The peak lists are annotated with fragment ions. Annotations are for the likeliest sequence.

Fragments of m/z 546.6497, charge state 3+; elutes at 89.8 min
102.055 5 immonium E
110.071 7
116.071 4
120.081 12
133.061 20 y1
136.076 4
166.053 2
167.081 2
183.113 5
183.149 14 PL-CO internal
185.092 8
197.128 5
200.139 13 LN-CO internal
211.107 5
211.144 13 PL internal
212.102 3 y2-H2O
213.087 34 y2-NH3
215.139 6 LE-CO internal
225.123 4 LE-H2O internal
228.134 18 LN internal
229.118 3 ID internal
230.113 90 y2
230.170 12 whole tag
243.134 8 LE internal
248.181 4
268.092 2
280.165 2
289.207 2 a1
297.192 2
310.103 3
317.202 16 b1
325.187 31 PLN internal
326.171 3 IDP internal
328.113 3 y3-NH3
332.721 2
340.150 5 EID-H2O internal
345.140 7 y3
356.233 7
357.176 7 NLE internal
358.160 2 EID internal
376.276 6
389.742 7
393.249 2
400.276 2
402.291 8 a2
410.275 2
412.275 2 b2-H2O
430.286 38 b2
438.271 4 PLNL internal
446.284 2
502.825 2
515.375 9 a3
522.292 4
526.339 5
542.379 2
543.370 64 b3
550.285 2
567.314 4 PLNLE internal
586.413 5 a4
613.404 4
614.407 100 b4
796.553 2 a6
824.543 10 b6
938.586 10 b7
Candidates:
#1 (tmt)-SLLAPLNLEIDPN (confident)
PTMs: a TMT 6/10/11-plex tag on the N-terminus
Molecular formula: C71[13C]4H125N16[15N]O23
Precursor error: +2.1 ppm
Cleavages seen: 9 of 12
Neutral mass: 1636.927 Da
Order not fixed by the main ion series: P5-L6, L8-I10

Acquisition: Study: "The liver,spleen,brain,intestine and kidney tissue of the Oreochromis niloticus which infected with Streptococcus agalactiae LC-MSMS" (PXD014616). The biological source of the sample is Oreochromis niloticus niloticus. Nile tilapia were infected with a virulent Streptococcus agalactiae strain (HN016) or its attenuated passage-derived strain (YM001), alongside uninfected controls, to study how the pathogen causes acute meningitis. Host tissues were analysed by TMT-labelled quantitative proteomics with high-pH peptide fractionation. The protease used was trypsin. Instrument = Q Exactive; fragmentation = HCD.